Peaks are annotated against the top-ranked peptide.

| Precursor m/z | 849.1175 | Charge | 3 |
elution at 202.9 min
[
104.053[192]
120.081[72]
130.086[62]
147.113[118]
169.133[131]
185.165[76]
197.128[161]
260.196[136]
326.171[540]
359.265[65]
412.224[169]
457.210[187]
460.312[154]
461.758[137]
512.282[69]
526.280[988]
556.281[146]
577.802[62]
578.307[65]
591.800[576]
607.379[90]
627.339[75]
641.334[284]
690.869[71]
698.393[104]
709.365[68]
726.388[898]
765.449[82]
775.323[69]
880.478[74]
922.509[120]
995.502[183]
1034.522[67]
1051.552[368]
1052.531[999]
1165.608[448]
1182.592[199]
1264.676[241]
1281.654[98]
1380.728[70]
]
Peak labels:
y1 +K 147.113
y2 +L 260.196
y3 +V 359.265
y4 +T 460.312
y5 +F 607.379
y7 +SA 765.449
y8 +D 880.478
y9 +D 995.502
y10 +G 1052.531
y11 +I 1165.608
y12 +V 1264.676
b5 556.281
b7 +GI 726.388
b8++ +P 412.224
b9 +V 922.509
b9++ 461.758
b10 +E 1051.552
b10++ 526.280
b11 +M 1182.592
b11++ 591.800
b12 +V 1281.654
b12++ 641.334
b13 +V 1380.728
b13++ 690.869
y1-NH3 130.086
b7-NH3 709.365
b10-NH3 1034.522
a7 698.393
int. PV-CO 169.133
int. PV 197.128
int. PVE 326.171
int. PVEM 457.210
M immonium 104.053
F immonium 120.081
Candidates:
1) QARAEGIPVEMVVIGDDSAFTVLK, probability 98%
Mods: none; Elemental formula: C112H185N29O36S; Calculated mass: 2544.3258 Da; Mass error: +1.9 ppm; Intensity explained: 95%; Cleavages seen: 17 of 23; Protein: Triokinase/FMN cyclase (TKFC, Q3LXA3); Residues: 124-147; Precursor neutral mass: 2544.331 Da

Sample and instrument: The origin of the sample is Homo sapiens. Sample details: method: Q Exactive, LC-MS/MS. Spectra were acquired by HCD fragmentation.